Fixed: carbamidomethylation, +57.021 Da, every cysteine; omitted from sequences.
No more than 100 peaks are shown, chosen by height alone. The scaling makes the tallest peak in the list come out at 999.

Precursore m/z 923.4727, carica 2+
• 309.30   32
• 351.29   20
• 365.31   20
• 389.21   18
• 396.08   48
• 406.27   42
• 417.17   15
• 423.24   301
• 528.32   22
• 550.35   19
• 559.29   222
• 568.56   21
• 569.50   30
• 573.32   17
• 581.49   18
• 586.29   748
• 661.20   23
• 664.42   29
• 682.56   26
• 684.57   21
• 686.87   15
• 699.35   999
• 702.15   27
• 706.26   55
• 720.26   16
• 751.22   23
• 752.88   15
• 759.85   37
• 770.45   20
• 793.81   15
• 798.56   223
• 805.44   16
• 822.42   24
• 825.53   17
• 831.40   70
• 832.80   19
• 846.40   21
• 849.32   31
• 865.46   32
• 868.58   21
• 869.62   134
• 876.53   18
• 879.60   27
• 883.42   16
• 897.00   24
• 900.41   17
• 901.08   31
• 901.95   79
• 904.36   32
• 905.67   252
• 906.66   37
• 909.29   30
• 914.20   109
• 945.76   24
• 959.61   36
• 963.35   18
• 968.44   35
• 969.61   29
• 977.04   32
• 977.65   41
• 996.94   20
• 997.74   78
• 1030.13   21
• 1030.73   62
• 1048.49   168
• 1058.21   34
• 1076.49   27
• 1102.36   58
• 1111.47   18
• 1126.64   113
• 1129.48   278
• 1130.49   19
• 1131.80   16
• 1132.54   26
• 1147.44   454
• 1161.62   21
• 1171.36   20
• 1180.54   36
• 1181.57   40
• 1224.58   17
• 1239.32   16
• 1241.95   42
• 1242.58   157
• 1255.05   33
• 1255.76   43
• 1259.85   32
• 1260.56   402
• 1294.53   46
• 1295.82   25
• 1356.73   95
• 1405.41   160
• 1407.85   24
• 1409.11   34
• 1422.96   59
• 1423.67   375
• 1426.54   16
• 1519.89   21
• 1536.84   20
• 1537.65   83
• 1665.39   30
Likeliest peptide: LASAFTEEQAVLYNQR[+6.0201], very strong, 99%
Modifications: a heavy SILAC label on R16
Molecular formula: C75[13C]6H126N22O27
Error: -3.0 ppm
Share of listed intensity explained: 64%
Backbone bonds with an ion: 10 of 15
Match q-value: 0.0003
Source protein: Signal recognition particle subunit SRP68 (Srp68, Q8BMA6)
Residues whose order the peaks leave open: L1-F5, Q15-R16
Annotated peaks: 309.30 y2, 406.27 y3-17, 423.24 y3, 586.29 y4, 699.35 y5, 798.56 y6, 849.32 b8, 869.62 y7, 914.20 parent-18(2+), 977.65 b9, 997.74 y8, 1048.49 b10, 1126.64 y9, 1129.48 b11-18, 1147.44 b11, 1242.58 b12-18, 1255.76 y10, 1260.56 b12, 1356.73 y11, 1423.67 b13, 1537.65 b14

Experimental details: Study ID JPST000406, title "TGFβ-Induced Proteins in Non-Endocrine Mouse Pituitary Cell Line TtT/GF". The material is from Mus musculus. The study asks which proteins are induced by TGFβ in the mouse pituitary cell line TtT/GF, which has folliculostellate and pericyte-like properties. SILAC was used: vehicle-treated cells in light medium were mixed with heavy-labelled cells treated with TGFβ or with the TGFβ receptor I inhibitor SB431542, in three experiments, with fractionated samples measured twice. Conditions of this sample: strain: TtT/GF; material: cultured cells; silac mix: vehicle (light) and SB431542 TGFβ receptor I inhibitor (heavy); fraction: fraction 4. Digestion enzyme: trypsin. Measured on LTQ Orbitrap. Fragment tolerance: 0.5 m/z.